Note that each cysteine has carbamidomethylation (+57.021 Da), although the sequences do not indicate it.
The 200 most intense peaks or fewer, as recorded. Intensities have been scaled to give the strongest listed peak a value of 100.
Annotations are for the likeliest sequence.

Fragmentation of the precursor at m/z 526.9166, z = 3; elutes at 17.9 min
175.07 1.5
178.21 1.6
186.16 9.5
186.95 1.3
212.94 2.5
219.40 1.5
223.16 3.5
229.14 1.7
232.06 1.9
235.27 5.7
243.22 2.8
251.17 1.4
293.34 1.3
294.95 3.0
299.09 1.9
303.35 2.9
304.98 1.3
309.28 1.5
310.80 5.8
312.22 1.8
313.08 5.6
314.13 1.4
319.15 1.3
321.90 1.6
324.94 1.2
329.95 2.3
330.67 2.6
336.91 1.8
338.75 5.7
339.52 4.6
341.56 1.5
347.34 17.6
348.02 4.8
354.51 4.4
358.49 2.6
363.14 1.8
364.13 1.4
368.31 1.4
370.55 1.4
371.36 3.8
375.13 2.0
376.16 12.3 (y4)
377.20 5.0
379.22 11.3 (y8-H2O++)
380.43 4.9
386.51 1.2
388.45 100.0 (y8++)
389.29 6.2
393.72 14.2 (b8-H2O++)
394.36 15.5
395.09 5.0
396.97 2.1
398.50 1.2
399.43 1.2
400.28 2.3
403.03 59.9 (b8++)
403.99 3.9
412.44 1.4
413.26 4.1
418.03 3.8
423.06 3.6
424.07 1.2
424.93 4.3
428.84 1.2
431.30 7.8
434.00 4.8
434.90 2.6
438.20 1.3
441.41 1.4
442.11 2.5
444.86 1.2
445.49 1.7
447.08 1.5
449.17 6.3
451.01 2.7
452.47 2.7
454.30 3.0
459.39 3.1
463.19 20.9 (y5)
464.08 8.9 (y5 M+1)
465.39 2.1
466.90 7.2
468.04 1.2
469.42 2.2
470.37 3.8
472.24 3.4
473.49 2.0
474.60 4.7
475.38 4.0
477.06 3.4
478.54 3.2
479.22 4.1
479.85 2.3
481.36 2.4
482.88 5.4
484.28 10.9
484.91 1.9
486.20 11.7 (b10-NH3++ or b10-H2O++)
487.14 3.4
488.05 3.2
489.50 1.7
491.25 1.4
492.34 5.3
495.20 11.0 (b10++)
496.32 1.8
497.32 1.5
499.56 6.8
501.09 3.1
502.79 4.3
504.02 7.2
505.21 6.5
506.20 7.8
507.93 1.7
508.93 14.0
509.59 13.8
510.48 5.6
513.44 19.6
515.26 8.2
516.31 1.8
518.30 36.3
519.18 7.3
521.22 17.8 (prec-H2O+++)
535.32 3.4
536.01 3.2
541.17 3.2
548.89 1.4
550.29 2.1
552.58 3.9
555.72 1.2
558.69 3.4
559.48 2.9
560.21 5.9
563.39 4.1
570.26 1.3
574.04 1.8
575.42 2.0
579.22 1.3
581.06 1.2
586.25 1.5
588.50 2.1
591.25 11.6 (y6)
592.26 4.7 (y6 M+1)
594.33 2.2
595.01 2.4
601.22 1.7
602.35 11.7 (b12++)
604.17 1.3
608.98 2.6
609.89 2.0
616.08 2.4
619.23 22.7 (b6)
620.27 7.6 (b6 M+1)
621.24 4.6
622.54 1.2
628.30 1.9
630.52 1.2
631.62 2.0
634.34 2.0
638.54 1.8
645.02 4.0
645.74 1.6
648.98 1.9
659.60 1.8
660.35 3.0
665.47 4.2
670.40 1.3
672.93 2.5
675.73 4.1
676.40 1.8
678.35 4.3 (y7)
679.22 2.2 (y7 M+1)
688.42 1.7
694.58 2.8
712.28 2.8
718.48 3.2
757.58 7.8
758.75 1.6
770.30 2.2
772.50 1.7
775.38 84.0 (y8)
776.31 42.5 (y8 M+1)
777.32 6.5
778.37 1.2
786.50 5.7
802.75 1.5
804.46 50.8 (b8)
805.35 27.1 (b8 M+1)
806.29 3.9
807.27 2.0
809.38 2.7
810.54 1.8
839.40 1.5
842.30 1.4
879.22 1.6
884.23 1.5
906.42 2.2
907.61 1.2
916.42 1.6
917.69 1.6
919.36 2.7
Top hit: HPQAGQGQPSQSGSGR
Probability: 99%
Could also be: none close
Modifications: none
Molecular formula: C62H99N25O24
Monoisotopic mass: 1577.7295 Da
Protein: Filaggrin family member 2 (Flg2, A0AAA9WWH7)

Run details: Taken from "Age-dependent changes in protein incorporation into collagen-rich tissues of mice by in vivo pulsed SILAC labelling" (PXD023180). Source species: Mus musculus. Sample details: treatment: pulsed SILAC heavy lysine diet. Proteolysis was carried out with trypsin. MS/MS fragmentation: CID. Fragment tolerance: 0.5 m/z.